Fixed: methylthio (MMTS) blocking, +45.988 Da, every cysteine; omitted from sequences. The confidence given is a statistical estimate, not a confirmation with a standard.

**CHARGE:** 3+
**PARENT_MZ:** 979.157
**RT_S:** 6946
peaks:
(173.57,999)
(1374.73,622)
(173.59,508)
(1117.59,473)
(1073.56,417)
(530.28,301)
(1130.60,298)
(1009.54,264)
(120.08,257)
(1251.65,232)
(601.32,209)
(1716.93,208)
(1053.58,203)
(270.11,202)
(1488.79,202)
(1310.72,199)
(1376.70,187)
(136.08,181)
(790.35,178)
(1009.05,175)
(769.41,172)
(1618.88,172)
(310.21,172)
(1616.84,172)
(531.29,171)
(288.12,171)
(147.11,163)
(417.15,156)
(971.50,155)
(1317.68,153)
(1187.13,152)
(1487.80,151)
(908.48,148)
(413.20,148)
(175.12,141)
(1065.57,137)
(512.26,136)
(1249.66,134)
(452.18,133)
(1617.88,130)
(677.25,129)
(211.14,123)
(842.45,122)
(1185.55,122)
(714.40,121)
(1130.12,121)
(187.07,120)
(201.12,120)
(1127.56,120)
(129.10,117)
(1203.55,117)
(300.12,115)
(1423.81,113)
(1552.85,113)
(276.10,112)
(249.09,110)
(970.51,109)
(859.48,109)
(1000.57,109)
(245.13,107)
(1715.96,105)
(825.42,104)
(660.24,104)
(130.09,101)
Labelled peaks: imm. F (120.08); y1-H2O (129.10); y1-NH3 (130.09); y1 (147.11); b2 (187.07); internal SI (201.12); internal TM(ox) (249.09); b3-H2O (270.11); internal M(ox)Q (276.10); b3 (288.12); b4-H2O (417.15); y4-H2O (512.26); y4 (530.28); y5 (601.32); b6-NH3 (660.24); b6 (677.25); y6 (714.40); b7 (790.35); y7-NH3 (825.42); y7 (842.45); y8 (970.51); y18 2+ (1009.05); y9-CH4SO (1053.58); y19 2+ (1073.56); y9 (1117.59); y20 2+ (1130.12); y21 2+ (1187.13); y12-CH4SO (1310.72); y11 (1317.68); y12 (1374.73); y13-CH4SO (1423.81); y13 (1487.80); y14-CH4SO (1552.85); y14 (1616.84)
Sequence: ADTM(ox)QNIESTIVELGSIFQQLAHM(ox)VK
Confidence: 99%
Close rivals: none found
Chemical formula: C126H207N33O43S2 | Matched intensity: 51% | Bonds covered: 17 of 25 | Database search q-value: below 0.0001 | Stretches of unproven order: A1-D2, M4-Q5, S9-V12, S16-I17, H23-V25

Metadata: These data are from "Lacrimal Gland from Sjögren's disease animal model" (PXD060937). Sampled organism(s): Mus musculus. Conditions of this sample: material: lacrimal gland; strain: BALB/c; health: healthy control; time: 38 weeks of age; extract: urea lysate, S-Trap tryptic digest. Proteolytic enzyme: trypsin. These are HCD spectra acquired on Orbitrap Fusion ETD.